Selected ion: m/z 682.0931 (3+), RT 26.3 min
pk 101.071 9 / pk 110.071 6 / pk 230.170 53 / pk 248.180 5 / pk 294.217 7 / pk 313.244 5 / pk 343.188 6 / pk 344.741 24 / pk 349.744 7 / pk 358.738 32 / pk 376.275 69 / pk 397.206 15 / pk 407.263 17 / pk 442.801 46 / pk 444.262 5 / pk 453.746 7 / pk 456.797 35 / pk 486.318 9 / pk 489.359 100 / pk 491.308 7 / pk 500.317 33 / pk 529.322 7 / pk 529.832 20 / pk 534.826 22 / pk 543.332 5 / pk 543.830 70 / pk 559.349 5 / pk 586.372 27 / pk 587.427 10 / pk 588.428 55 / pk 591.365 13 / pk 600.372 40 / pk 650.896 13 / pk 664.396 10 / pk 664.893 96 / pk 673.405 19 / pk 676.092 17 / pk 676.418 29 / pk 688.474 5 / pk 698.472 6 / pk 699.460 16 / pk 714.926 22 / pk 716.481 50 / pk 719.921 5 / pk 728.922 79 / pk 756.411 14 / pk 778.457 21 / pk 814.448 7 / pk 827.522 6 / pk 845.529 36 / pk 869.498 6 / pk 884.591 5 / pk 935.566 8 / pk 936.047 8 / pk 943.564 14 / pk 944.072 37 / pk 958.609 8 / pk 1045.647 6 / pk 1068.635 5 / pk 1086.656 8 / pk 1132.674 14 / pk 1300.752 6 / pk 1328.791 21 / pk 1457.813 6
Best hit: [TMT6plex]-K[TMT6plex]EPVSSLEQVLK[TMT6plex]
Assignment confidence: 99%
Modified residues: a TMT 6/10/11-plex tag on the N-terminus, a TMT 6/10/11-plex tag on K1 and a TMT 6/10/11-plex tag on K12; Precursor error: +1.3 ppm; Matched intensity: 69%; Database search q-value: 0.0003; Protein's organism: Gallus gallus; Measured neutral mass: 2043.257 Da; Stretches of unproven order: none
Annotation:
immonium Q: 101.071
cleaved tag: 230.170
b1(2+): 294.217
b2(2+): 358.738
y1: 376.275
b3(2+): 407.263
b4(2+): 456.797
y2: 489.359
b5-18(2+): 491.308
b5(2+): 500.317
b6-18(2+): 534.826
b6(2+): 543.830
b1: 587.427
y3: 588.428
b7-18(2+): 591.365
b7(2+): 600.372
b8(2+): 664.893
precursor-18(3+): 676.092
precursor-17(3+): 676.418
a2: 688.474
y4-18: 698.472
y4-17: 699.460
b9-18(2+): 719.921
b9(2+): 728.922
b10(2+): 778.457
y5-18: 827.522
y5: 845.529
y6: 958.609
y7: 1045.647
b6-18: 1068.635
b6: 1086.656
y8: 1132.674
b8: 1328.791

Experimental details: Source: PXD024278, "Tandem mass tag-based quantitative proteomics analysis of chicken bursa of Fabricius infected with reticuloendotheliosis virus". The biological material was derived from Gallus gallus. Sample conditions: strain: specific-pathogen-free chicken; material: bursa of Fabricius; fraction: 5. Cleaved with trypsin. MS instrument: Q Exactive Plus | fragmentation: HCD.